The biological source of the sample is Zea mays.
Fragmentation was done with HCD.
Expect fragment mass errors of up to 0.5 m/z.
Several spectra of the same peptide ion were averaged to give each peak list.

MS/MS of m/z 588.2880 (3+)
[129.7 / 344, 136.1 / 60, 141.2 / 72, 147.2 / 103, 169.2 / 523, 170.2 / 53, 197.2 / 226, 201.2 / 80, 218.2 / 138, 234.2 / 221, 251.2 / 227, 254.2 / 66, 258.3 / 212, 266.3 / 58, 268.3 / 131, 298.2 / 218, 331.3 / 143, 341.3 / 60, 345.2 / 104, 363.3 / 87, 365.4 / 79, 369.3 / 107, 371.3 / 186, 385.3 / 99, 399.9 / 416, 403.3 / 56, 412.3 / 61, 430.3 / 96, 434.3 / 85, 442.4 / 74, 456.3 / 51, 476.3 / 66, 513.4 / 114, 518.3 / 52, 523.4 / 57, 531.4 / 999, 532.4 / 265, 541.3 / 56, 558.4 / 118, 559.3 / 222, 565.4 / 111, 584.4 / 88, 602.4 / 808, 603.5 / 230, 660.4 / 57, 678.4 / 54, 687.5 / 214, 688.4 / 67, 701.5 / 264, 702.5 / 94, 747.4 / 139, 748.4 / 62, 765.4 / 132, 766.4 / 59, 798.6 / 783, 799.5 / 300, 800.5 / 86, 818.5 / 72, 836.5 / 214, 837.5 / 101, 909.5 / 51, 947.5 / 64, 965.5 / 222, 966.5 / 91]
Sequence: DYKPSSSAEPVAPAESK
Match confidence: 99%
Competing matches: none
PTMs: none | Calculated mass: 1761.8421 Da | Intensity explained: 61% | Cleavages seen: 10 of 16
Peak annotations:
147.2 y1
234.2 y2
363.3 y3
434.3 y4
531.4 y5
266.3 y5(2+)
602.4 y6
701.5 y7
798.6 y8
399.9 y8(2+)
678.4 b6
836.5 b8
965.5 b9
345.2 y3-18
513.4 y5-18
584.4 y6-18
909.5 y9-18
660.4 b6-18
747.4 b7-18
818.5 b8-18
947.5 b9-18
251.2 a2
476.3 a4
765.4 b7 or b15(2+)
136.1 imm Y
532.4 y5+i
603.5 y6+i
702.5 y7+i
799.5 y8+i
837.5 b8+i
966.5 b9+i